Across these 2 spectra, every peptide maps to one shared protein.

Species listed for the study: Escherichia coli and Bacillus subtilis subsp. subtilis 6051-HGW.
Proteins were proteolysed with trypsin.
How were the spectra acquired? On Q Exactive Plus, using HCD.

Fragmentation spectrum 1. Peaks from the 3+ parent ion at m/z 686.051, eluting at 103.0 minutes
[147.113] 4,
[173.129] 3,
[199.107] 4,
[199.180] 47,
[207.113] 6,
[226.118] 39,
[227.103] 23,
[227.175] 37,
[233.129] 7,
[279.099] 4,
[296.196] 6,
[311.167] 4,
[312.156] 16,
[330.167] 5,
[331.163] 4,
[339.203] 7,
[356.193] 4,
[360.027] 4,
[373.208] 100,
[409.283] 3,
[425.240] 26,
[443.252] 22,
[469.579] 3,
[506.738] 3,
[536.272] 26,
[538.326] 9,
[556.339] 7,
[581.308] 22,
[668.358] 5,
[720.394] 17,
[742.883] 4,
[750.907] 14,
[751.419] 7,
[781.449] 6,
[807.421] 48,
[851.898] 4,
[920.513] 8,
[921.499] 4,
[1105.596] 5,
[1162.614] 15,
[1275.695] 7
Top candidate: IIESLPQLGGQLSALYPEK (almost certain, 99%)
Peak assignments: 373.208 = y3+, 807.421 = y7+, 199.180 = a2+, 226.118 = internal PQ, 227.175 = b2+, 425.240 = b4-H2O+, 536.272 = y4+, 227.103 = internal PE, 443.252 = b4+, 581.308 = internal PQLGGQ, 720.394 = y6+, 312.156 = internal IES-H2O, 1162.614 = y11+, 750.907 = y14++, 538.326 = b5-H2O+, 920.513 = y8+, 556.339 = b5+, 1275.695 = y12+, 339.203 = internal LPQ, 781.449 = b7+, 1105.596 = y10+, 330.167 = internal IES, 147.113 = y1+, 199.107 = internal PE-CO, 356.193 = internal QLGG

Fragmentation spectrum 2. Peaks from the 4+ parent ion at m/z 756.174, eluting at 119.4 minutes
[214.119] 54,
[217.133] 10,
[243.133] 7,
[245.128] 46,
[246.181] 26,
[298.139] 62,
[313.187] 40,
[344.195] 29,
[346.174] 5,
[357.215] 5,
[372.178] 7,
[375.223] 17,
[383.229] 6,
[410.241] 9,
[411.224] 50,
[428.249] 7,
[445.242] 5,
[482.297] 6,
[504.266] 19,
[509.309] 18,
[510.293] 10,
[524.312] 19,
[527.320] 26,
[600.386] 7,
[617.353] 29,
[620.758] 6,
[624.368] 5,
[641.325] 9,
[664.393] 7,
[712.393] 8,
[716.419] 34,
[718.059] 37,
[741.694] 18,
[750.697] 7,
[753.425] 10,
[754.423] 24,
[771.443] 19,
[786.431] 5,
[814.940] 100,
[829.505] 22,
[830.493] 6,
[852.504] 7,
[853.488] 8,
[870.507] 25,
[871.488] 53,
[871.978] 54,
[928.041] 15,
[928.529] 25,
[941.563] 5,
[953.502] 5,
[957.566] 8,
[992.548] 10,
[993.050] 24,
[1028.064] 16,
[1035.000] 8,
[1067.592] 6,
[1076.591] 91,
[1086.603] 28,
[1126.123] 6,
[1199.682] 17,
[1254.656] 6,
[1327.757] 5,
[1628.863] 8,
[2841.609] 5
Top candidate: VNVLTPFVPAELIGEDKIEQLVLEEVK (almost certain, 99%)
Peak assignments: 814.940 = y14++, 1076.591 = y19++, 298.139 = internal PAE, 214.119 = b2+, 871.488 = y15++, 411.224 = internal PAEL, 245.128 = internal PF, 313.187 = b3+, 718.059 = y19+++, 716.419 = y6+, 344.195 = internal PFV, 617.353 = y5+, 1086.603 = y9+, 246.181 = y2+, 527.320 = b5+, 870.507 = b8+, 754.423 = b7-NH3+, 829.505 = y7+, 504.266 = y4+, 524.312 = internal PAELI, 771.443 = b7+, 509.309 = b5-H2O+, 1199.682 = y10+, 375.223 = y3+, 1028.064 = y18++, 217.133 = internal PF-CO, 992.548 = y17++, 753.425 = b7-H2O+, 510.293 = b5-NH3+, 641.325 = internal PFVPAE, 957.566 = y8+, 853.488 = b8-NH3+, 1628.863 = y14+, 852.504 = b8-H2O+, 428.249 = internal NVLT, 664.393 = y11++, 372.178 = internal LEE, 243.133 = internal EL, 1126.123 = y20++, 1067.592 = y19-H2O++, 445.242 = internal TPFV, 786.431 = y13++, 624.368 = b6+, 357.215 = y3-H2O+, 346.174 = internal TPF

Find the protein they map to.
Ferredoxin--NADP reductase 2 (yumC, O05268, Bacillus subtilis).

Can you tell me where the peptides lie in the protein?
IIESLPQLGGQLSALYPEK (35-53), VNVLTPFVPAELIGEDKIEQLVLEEVK (204-230).

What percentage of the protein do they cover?
14%, that is 46 of 332 residues.